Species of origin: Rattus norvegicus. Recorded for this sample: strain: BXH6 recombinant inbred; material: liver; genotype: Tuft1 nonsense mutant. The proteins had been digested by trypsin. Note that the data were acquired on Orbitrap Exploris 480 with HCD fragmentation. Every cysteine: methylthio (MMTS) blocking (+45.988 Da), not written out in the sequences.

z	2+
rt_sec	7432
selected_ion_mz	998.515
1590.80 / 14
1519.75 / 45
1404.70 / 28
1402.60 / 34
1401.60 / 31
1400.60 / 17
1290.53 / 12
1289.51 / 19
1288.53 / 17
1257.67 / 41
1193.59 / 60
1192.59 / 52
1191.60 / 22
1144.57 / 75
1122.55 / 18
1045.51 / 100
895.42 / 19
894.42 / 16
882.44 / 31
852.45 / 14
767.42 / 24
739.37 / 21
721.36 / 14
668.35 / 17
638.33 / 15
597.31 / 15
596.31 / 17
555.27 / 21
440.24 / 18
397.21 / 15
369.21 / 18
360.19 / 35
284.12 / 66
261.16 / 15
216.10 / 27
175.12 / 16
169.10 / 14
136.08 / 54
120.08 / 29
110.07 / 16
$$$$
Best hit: ITYVDFLVYDVLDQHR, 0.99
Modifications: none
Calculated mass: 1995.0102 Da
Bond coverage: 10 of 15
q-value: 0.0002
Annotated peaks:
- immonium H, 110.07
- immonium F, 120.08
- immonium Y, 136.08
- y1, 175.12
- int. FL, 261.16
- b3-H2O, 360.19
- y3, 440.24
- y4, 555.27
- y5, 668.35
- b6-H2O, 721.36
- b6, 739.37
- y6, 767.42
- b7, 852.45
- y7, 882.44
- y8, 1045.51
- y9, 1144.57
- y10, 1257.67
- y12, 1519.75